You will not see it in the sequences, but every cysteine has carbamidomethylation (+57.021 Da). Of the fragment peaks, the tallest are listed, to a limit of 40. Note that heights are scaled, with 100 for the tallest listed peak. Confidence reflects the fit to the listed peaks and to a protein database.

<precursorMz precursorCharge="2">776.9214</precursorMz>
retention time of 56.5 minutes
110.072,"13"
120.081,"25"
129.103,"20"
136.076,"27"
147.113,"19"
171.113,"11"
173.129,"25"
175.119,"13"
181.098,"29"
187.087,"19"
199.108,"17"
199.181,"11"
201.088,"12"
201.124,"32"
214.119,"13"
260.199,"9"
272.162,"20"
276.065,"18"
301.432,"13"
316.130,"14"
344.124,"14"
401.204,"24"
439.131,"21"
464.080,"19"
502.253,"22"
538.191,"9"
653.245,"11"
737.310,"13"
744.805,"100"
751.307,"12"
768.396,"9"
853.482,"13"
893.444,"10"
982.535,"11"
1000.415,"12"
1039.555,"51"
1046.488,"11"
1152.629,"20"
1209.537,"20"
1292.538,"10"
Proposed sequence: SLAELGENSLHAAIK (prob. 99%)
Modified residues: none
Formula: C67H113N19O23
Backbone bonds with an ion: 8 of 14
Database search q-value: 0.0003
Protein's organism: Danio rerio
Precursor neutral mass: 1551.828 Da
Residues whose order the peaks leave open: S1-L2, N8-A13
Ion assignments: y1 147.113 | y2 260.199 | y8 853.482 | y9 982.535 | y10 1039.555 | y11 1152.629 | b2 201.124 | b3 272.162 | b4 401.204 | y1-H2O 129.103 | a2 173.129 | imm(H) 110.072

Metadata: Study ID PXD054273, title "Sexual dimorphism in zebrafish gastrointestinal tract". This one is from Danio rerio. Experimental condition: material: gastrointestinal tract. Proteins were cut into peptides with trypsin. Spectra from Q Exactive HF, fragmentation method HCD.